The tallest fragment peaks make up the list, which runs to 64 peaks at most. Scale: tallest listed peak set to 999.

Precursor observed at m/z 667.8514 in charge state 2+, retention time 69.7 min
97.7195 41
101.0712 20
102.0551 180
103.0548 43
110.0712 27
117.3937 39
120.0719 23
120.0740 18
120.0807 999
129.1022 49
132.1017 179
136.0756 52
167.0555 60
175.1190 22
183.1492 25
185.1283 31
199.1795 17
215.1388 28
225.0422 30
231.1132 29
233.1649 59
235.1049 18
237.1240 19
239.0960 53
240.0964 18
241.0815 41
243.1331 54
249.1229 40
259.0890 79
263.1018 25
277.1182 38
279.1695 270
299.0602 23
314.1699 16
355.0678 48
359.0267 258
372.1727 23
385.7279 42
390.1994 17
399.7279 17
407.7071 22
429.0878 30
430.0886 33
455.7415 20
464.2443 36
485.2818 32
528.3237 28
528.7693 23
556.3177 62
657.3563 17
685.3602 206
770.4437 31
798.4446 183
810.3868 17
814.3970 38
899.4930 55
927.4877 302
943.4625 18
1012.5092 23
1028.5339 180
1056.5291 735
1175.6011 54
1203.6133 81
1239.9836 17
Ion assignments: 132.1017 is y1 +I, 279.1695 is y2 +F, 485.2818 is b4, 556.3177 is b5 +A, 685.3602 is b6 +E, 798.4446 is b7 +L, 399.7279 is b7^2+, 927.4877 is b8 +E, 464.2443 is b8^2+, 1056.5291 is b9 +E, 528.7693 is b9^2+, 390.1994 is y3-H2O, 528.3237 is a5, 899.4930 is a8, 1028.5339 is a9, 185.1283 is internal LA, 215.1388 is internal EL-CO, 243.1331 is internal EL, 249.1229 is internal EF-CO, 277.1182 is internal EF, 314.1699 is internal LAE, 372.1727 is internal ELE, 102.0551 is Imm-E, 120.0807 is Imm-F
Top candidate: TNRLAELEEFI
Posterior probability: 0.99
Runners-up: none in contention
Chemical formula: C59H95N15O20 | Calculated monoisotopic mass: 1333.6878 Da | Explained intensity: 70% | Backbone bonds with an ion: 7 of 10 | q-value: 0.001 | Precursor neutral mass: 1333.688 Da | Specificity: one end was not made by the enzyme | Stretches of unproven order: T1-L4

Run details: Species sampled: Homo sapiens. Experimental condition: material: healthy skin; clinical group: healthy volunteer. The protein sample was treated with trypsin for digestion. The instrument was Q Exactive, and the fragmentation method was HCD.